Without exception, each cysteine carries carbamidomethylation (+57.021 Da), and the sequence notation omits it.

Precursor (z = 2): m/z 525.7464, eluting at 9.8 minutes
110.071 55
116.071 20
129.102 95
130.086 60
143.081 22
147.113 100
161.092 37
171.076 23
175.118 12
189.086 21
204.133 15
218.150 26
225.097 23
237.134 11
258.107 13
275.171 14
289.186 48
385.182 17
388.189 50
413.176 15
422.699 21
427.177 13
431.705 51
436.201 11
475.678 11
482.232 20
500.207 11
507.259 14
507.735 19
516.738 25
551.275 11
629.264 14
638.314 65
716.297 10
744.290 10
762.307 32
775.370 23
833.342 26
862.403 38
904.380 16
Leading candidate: STSHSFDAAK
Assignment confidence: 99%
Mods: none | Formula: C44H67N13O17 | Matched intensity: 87% | Bond coverage: 8 of 9 | Observed mass: 1049.478 Da | Order taken from the database: F6-D7
Interpreted peaks:
110.071 55 imm H
116.071 20 ?
129.102 95 y1-H2O
130.086 60 y1-NH3
143.081 22 internal AA
147.113 100 y1
161.092 37 a2
171.076 23 b2-H2O
175.118 12 ?
189.086 21 b2
204.133 15 ?
218.150 26 y2
225.097 23 internal SH
237.134 11 ?
258.107 13 b3-H2O
275.171 14 ?
289.186 48 y3
385.182 17 a4
388.189 50 y7²⁺
413.176 15 b4
422.699 21 y8-H2O²⁺
427.177 13 ?
431.705 51 y8²⁺
436.201 11 ?
475.678 11 ?
482.232 20 y9²⁺
500.207 11 b5
507.259 14 ?
507.735 19 ?
516.738 25 p-H2O²⁺
551.275 11 y5
629.264 14 b6-H2O
638.314 65 y6
716.297 10 ?
744.290 10 b7-H2O
762.307 32 b7
775.370 23 y7
833.342 26 b8
862.403 38 y8
904.380 16 b9

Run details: Organism(s): Marchantia polymorpha. The digesting enzyme was trypsin. Fragment spectra were generated by HCD and measured on Q Exactive Plus.